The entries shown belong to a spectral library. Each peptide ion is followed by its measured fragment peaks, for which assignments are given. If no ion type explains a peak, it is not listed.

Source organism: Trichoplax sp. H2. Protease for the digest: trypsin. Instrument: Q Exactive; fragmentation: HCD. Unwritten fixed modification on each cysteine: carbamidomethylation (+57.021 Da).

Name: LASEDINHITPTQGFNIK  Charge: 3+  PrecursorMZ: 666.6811
157.13:100.0 (a2+)
185.13:60.1 (b2+)
904.49:45.4 (y8+)
1005.53:44.7 (y9+)
907.46:40.8 (y16++)
943.47:24.0 (y17++ isotope)
578.33:20.8 (y5+)
1118.62:18.7 (y10+)
147.11:18.0 (y1+)
332.11:17.9 (int. SED)
228.13:17.0 (int. IN)
942.98:15.2 (y17++)
452.75:12.6 (y8++)
898.95:12.3 (y16-NH3++)
880.41:10.7 (b8+)
272.16:9.6 (b3+)
374.24:9.4 (y3+)
365.19:8.8 (int. INH)
260.20:8.4 (y2+)
215.14:8.0 (int. IT)
217.08:8.0 (int. SE)
252.11:7.8 (int. NH)
187.14:7.7 (int. IT-CO)
200.14:7.4 (int. IN-CO)
189.09:7.3 (int. SE-CO)
706.39:7.2 (y6+)
807.43:7.1 (y7+)
685.36:7.0 (y12++)
689.36:6.9 (y6-NH3+)
933.97:6.7 (y17-H2O++)
261.16:6.5 (y4++)
498.22:6.3 (b5-H2O+)
799.43:6.2 (y14++)
1255.68:6.2 (y11+)
628.34:6.2 (y11++)
199.11:6.0 (int. TP)
251.15:3.9 (int. HI)
181.10:3.8 (int. TP-H2O)
480.22:3.7 (int. DINH)
Match confidence: confident, 99%

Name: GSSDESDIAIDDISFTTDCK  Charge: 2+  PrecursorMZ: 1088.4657
1385.62:100.0 (y12+)
1201.51:74.3 (y10+)
1314.58:51.3 (y11+)
858.36:43.3 (y7+)
307.14:38.8 (y2+)
624.27:33.4 (y5+)
523.22:30.0 (y4+)
771.33:24.7 (y6+)
971.45:22.8 (y8+)
678.22:19.2 (b7+)
347.12:18.9 (b4+)
332.11:18.0 (int. SDE)
476.16:11.4 (b5+)
975.43:10.8 (b10+)
1498.71:10.7 (y13+)
862.34:10.7 (b9+)
791.31:9.7 (b8+)
1086.46:9.5 (y9+)
1700.75:8.7 (y15+)
773.30:8.2 (b8-H2O+)
245.08:7.7 (int. DE)
660.21:7.0 (b7-H2O+)
329.11:6.8 (b4-H2O+)
545.18:6.6 (b6-H2O+)
217.08:6.4 (int. ES)
314.10:6.0 (int. SDE-H2O)
458.15:5.4 (b5-H2O+)
447.14:4.6 (int. DESD)
465.20:4.6 (int. FTTD)
Match confidence: confident, 99%